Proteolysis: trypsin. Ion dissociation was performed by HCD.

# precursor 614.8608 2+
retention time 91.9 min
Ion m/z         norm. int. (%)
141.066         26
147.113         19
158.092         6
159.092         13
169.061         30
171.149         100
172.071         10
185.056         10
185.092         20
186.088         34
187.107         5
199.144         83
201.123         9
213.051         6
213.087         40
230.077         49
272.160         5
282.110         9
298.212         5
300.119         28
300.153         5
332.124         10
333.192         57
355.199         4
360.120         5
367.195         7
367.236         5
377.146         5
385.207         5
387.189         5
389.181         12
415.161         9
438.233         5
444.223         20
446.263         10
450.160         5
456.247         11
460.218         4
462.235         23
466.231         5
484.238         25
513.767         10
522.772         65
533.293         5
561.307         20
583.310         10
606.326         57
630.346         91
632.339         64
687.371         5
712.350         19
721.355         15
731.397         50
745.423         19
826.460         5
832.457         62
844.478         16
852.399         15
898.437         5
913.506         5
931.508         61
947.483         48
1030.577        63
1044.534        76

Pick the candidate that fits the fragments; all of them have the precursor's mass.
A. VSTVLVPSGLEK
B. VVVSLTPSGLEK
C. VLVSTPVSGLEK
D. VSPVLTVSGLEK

Option B.

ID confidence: 99%
Identified fragments: 147.11 (y(1)+ +K), 446.26 (y(4)+ +GLE), 533.29 (y(5)+ +S), 630.35 (y(6)+ +P), 731.40 (y(7)+ +T), 844.48 (y(8)+ +L), 931.51 (y(9)+ +S), 1030.58 (y(10)+ +V), 199.14 (b(2)+ +VV), 298.21 (b(3)+ +V), 826.46 (y(8)-H2O+), 913.51 (y(9)-H2O+), 367.24 (b(4)-H2O+), 171.15 (a(2)+), 300.15 (GLE internal), 355.20 (PSGL internal), 387.19 (SGLE internal), 484.24 (PSGLE internal)
Probable co-eluting peptide: ANPDSLAVEWK [z=2] - 186.09 (b(2)+), 333.19 (y(2)+), 462.24 (y(3)+), 632.34 (y(5)+), 745.42 (y(6)+), 832.46 (y(7)+), 947.48 (y(8)+), 1044.53 (y(9)+)